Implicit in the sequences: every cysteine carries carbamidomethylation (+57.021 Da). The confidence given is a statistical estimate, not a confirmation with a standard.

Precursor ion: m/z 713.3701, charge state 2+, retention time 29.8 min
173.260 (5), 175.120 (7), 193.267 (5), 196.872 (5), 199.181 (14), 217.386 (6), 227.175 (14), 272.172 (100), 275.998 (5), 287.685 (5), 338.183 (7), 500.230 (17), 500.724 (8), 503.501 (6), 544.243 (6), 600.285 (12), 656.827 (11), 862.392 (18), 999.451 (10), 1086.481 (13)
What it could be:
  ILLSHGGGGEETQK, 0.90
Precursor error: -0.2 ppm
Bonds covered: 5 of 13
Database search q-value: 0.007
Protein match: Hydrogenase expression/formation protein (hypE, O67132)
Location: 4-17
Protein's organism: Aquifex aeolicus
Neutral mass: 1424.726 Da
Labelled peaks:
a2	199.181
b2	227.175
internal-LSH	338.183
y10(2+)	500.230
y12(2+)	600.285
y13(2+)	656.827
y9	862.392
y10	999.451
y11	1086.481

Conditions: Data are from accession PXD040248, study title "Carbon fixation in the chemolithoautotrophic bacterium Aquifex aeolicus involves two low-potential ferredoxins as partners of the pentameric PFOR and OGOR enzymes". The sample under study is from Aquifex aeolicus. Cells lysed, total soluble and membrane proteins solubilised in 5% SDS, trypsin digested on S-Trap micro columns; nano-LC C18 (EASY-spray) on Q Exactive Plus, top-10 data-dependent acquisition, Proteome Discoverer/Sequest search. Proteins were proteolysed with trypsin. Fragmentation = HCD.